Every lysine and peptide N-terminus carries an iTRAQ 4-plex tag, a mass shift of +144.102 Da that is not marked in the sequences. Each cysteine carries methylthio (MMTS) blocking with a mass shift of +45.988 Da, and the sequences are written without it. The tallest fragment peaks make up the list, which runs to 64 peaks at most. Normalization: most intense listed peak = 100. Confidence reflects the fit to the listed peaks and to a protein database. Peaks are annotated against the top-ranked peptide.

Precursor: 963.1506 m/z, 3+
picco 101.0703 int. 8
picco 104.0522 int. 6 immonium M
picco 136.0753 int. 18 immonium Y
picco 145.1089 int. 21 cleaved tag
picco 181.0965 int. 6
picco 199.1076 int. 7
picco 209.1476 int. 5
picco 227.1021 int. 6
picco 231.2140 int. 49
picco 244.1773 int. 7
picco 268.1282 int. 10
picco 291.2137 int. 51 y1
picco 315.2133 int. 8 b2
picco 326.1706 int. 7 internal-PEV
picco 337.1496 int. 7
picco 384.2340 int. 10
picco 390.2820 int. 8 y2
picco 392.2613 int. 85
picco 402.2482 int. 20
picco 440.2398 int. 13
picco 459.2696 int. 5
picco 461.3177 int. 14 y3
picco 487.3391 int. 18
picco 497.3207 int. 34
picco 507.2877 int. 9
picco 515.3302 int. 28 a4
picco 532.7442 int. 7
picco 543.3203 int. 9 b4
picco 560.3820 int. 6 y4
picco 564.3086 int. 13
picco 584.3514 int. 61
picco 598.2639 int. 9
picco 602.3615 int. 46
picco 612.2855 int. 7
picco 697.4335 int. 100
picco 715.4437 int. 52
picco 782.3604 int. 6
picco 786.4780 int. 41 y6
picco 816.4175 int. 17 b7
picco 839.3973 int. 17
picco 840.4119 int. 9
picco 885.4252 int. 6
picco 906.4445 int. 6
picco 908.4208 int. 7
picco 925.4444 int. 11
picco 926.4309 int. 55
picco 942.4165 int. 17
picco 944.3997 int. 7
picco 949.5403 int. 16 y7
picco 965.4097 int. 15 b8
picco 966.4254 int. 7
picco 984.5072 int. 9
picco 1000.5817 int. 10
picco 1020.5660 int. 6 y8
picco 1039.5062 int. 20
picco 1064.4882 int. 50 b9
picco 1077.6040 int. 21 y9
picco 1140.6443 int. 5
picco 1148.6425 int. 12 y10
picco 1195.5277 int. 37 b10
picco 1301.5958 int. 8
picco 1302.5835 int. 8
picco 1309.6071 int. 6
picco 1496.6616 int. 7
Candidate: AVLDGTDCVMLSGESAAGAYPEVAVK
Match confidence: 0.90
Modified residues: only the fixed ones | Molecular formula: C118[13C]6H203N29[15N]2O41S3 | Explained intensity: 32% | Cleavages seen: 15 of 25 | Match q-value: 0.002 | Cleavage: one end was not made by the enzyme | Stretches of unproven order: A1-V2, L3-D4, G5-D7, L11-A16, P21-E22

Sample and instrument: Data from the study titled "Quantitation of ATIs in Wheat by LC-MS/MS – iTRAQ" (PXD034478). Species in the dataset: Triticum aestivum and Triticum turgidum subsp. durum. Conditions of this sample: material: wholemeal flour (grain); extract: total extractable protein (50% 1-propanol, Tris-HCl, DTT), tryptic peptides; itraq mix: control cultivar (114, 116) and ATI-silenced line (115, 117). Cleaved with trypsin. Instrument | Q Exactive HF.